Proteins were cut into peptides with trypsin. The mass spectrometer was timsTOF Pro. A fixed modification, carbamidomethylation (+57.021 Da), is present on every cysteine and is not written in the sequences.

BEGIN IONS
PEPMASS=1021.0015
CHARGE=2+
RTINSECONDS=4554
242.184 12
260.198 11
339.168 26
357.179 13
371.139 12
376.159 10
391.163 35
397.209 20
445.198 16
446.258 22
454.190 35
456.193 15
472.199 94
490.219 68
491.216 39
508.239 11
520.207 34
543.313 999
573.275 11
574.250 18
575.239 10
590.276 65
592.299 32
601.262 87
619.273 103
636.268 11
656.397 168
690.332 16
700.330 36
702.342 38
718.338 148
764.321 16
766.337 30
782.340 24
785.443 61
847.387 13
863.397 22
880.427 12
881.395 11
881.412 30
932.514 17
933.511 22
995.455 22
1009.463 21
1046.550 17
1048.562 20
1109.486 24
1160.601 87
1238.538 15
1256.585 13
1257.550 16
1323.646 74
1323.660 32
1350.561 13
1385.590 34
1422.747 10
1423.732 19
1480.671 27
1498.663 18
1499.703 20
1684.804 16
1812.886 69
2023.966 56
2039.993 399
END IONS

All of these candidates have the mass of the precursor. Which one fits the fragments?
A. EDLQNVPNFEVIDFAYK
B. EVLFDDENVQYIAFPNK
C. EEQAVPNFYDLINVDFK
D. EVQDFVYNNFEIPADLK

D

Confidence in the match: 0.99
Fragment annotation:
y2	260.20
y4	446.26
y5	543.31
y6	656.40
y7	785.44
y8	932.51
y9	1046.55
y10	1160.60
y11	1323.66
y12	1422.75
y14	1684.80
y15	1812.89
b3	357.18
b4	472.20
b5	619.27
b6	718.34
b7	881.41
b8	995.46
b9	1109.49
b11	1385.59
b12	1498.66
b3-H2O	339.17
b4-H2O	454.19
b5-H2O	601.26
b6-H2O	700.33
b7-H2O	863.40
b10-H2O	1238.54
b12-H2O	1480.67
internal QDF	391.16
internal IPAD	397.21